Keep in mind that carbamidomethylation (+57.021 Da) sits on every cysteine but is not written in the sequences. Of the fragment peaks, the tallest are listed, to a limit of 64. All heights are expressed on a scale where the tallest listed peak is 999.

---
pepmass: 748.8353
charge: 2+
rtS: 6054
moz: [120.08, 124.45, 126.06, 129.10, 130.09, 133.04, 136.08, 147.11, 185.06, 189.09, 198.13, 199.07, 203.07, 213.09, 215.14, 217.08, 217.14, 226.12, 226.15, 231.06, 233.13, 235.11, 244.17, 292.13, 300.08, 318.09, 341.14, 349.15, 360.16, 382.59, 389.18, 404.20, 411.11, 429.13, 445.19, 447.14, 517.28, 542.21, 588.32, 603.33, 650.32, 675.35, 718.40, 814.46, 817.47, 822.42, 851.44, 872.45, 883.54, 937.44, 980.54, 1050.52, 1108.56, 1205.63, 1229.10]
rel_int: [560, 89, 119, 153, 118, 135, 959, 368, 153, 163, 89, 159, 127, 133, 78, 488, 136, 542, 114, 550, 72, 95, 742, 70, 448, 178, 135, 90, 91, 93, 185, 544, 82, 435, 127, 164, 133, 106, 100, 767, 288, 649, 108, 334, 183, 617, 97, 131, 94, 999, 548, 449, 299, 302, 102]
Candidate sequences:
* DDSELDFSALCPK 99%
Chemical formula: C63H97N15O25S
Monoisotopic mass: 1495.6501 Da
Matched intensity: 55%
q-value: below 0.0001
Stretches of unproven order: none
Peaks accounted for: 937.44 [y8]; 244.17 [y2]; 675.35 [y6]; 822.42 [y7]; 120.08 [imm. F]; 231.06 [b2]; 404.20 [y3]; 217.08 [internal-SE]; 300.08 [b3-H2O]; 429.13 [b4-H2O]; 147.11 [y1]; 318.09 [b3]; 447.14 [b4]; 189.09 [internal-SE-CO]; 199.07 [internal-SE-H2O]; 129.10 [y1-H2O]; 133.04 [imm. C(cam)]; 517.28 [y4]; 203.07 [a2]; 445.19 [internal-DSEL]; 130.09 [y1-NH3]; 226.15 [y2-H2O]; 542.21 [b5-H2O]; 588.32 [y5]; 235.11 [internal-FS]
Likely also present: AGYPQYVSEILEK (2+), giving 292.13 [b3]; 389.18 [b4]; 718.40 [y6]; 817.47 [y7]; 980.54 [y8]

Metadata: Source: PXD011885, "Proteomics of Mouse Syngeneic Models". The sample was taken from Mus musculus. Experimental condition: strain: EL4; tumor type: T cell lymphoma; extract: membrane-enriched fraction. Peptides were produced with trypsin as the protease. Acquisition: HCD on Q Exactive.